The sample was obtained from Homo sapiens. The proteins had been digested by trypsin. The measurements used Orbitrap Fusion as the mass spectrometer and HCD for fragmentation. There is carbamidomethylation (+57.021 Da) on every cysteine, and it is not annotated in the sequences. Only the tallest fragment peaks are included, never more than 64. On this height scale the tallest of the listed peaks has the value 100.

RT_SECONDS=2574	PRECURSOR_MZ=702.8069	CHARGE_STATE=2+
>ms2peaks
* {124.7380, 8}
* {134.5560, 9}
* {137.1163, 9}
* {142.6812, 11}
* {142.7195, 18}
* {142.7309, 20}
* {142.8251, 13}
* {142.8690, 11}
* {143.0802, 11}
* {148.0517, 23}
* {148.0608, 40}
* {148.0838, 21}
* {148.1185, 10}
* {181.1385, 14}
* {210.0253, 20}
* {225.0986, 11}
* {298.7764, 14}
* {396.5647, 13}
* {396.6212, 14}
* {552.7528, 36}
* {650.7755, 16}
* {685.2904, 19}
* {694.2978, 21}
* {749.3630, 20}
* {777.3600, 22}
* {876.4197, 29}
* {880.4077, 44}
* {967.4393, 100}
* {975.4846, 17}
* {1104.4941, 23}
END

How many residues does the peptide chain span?
11 residues long.

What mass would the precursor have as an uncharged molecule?
The neutral mass is 1403.599 Da, from (m/z − 1.00728) × 2.

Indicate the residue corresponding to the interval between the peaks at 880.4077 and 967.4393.
Gap 87.0316: serine (S), residue mass 87.0320.

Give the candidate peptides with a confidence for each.
  NADHSMNYQYR(+6.02), probability 99%

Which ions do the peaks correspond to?
- y1, 181.1385
- int(HS), 225.0986
- y8++, 552.7528
- parent-NH3++, 694.2978
- y5, 749.3630
- y6, 880.4077
- y7, 967.4393
- y8, 1104.4941

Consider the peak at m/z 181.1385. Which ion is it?
Ion: y1. m/z: 181.1385. Corresponds to the last residue (R), charge 1+.

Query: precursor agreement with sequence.
The mass error is +0.6 ppm, as the calculated m/z is 702.8065.

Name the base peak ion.
The signal at m/z 967.4393 is annotated y7: the last 7 residues (SMNYQYR), charge 1+.